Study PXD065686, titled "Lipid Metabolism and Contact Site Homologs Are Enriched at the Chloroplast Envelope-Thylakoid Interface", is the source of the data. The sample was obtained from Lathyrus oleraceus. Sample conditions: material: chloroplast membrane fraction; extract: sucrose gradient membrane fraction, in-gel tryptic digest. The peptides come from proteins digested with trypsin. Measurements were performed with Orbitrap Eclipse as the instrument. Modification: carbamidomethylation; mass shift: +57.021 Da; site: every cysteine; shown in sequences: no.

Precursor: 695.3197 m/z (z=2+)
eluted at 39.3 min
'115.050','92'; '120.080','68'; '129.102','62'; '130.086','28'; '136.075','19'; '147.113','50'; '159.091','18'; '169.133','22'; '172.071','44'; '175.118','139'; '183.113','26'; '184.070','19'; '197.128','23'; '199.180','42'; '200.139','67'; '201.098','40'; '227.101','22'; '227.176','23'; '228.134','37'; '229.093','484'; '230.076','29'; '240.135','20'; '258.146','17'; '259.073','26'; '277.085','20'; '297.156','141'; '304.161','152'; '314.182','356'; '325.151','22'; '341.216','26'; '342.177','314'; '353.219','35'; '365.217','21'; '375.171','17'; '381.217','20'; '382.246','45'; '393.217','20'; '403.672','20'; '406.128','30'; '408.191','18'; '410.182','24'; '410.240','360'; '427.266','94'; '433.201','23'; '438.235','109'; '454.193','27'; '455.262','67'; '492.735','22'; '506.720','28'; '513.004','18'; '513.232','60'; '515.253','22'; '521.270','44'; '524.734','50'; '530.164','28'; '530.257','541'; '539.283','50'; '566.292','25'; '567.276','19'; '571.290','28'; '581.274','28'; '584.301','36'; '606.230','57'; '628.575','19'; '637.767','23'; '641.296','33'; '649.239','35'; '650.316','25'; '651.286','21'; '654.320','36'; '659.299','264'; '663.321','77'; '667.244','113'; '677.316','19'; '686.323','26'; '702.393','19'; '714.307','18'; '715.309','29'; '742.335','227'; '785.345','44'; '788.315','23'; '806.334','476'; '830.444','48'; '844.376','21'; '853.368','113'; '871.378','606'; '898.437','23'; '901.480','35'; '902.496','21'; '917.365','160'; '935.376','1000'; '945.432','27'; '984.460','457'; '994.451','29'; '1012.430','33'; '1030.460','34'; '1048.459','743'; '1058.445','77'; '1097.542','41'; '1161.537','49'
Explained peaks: {"y1": 175.118, "y2": 304.161, "y3": 433.201, "y4": 530.257, "y5": 659.299, "y6": 806.334, "y6++": 403.672, "y7": 935.376, "y8": 1048.459, "y8++": 524.734, "y9": 1161.537, "y9++": 581.274, "b2": 115.050, "b3": 229.093, "b4": 342.177, "b5": 455.262, "b6": 584.301, "y4-NH3": 513.232, "y6-CH4SO": 742.335, "y7-CH4SO": 871.378, "y7-H2O": 917.365, "y8-CH4SO": 984.460, "y8-CH4SO++": 492.735, "y9-CH4SO": 1097.542, "b4-NH3": 325.151, "b5-NH3": 438.235, "b6-H2O": 566.292, "b6-NH3": 567.276, "b7-NH3": 714.307, "a3": 201.098, "a4": 314.182, "a5": 427.266, "precursor-CH4SO++": 663.321, "int GN": 172.071, "int LL-CO": 199.180, "int NL-CO": 200.139, "int EP": 227.101, "int LL": 227.176, "int NL": 228.134, "int EM[Oxidation]-H2O": 259.073, "int EM[Oxidation]": 277.085, "int NLL": 341.216, "int EM[Oxidation]E": 406.128}
Hits:
1) GGNLLEM[Oxidation]EPEER 0.99
PTMs: oxidation on M7
Formula: C56H92N16O23S
Precursor mass error: +0.5 ppm
Share of listed intensity explained: 75%
Bond coverage: 10 of 11
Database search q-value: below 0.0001
From protein: ABC transporter I member 6 (KIW84_070608, A0A9D4VGH4)
Location: 108-119
Taxon: Pisum sativum
Observed mass: 1388.625 Da